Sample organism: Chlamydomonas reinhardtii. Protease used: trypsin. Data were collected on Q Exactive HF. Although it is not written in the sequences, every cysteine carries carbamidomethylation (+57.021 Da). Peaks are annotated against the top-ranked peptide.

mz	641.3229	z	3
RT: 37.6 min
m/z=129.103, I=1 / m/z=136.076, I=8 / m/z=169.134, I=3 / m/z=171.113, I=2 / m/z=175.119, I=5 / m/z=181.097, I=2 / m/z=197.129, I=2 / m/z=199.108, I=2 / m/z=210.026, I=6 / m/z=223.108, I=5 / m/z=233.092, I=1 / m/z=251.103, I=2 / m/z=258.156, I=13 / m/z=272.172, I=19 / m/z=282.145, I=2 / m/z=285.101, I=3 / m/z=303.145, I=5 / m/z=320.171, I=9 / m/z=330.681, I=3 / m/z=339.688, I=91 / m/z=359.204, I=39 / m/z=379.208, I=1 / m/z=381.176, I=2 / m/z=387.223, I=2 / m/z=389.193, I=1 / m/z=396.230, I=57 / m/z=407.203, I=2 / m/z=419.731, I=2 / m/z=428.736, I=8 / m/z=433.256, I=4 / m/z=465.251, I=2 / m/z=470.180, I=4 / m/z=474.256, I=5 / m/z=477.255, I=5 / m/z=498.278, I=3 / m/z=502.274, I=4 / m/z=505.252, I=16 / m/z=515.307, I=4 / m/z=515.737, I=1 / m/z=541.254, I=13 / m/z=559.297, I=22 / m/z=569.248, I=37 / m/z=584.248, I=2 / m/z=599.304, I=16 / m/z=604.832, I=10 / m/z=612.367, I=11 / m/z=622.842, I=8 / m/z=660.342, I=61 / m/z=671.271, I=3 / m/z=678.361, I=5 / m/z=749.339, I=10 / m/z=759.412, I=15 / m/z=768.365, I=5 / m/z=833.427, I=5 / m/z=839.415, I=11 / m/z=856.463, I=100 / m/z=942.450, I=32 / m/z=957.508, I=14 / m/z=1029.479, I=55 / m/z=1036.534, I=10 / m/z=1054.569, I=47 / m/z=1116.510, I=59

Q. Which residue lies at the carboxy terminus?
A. Arginine, written R.

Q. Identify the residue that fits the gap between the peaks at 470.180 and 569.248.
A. The peaks are 99.068 apart, matching valine (V) with residue mass 99.068.

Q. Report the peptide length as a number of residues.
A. Its length is 21 residues.

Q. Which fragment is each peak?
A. y1 = 175.119, y6 = 502.274, y7 = 559.297, y8 = 660.342, y8^2+ = 330.681, y9 = 759.412, y10 = 856.463, y10^2+ = 428.736, y11 = 957.508, y12 = 1054.569, b2 = 285.101, b5 = 470.180, b6 = 569.248, y10-H2O^2+ = 419.731, b6-CH4SO = 505.252, b8-H2O = 749.339, a6 = 541.254

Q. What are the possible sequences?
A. HM(ox)AGGVPTTPTPVTGGAAGAR [almost certain, 99%]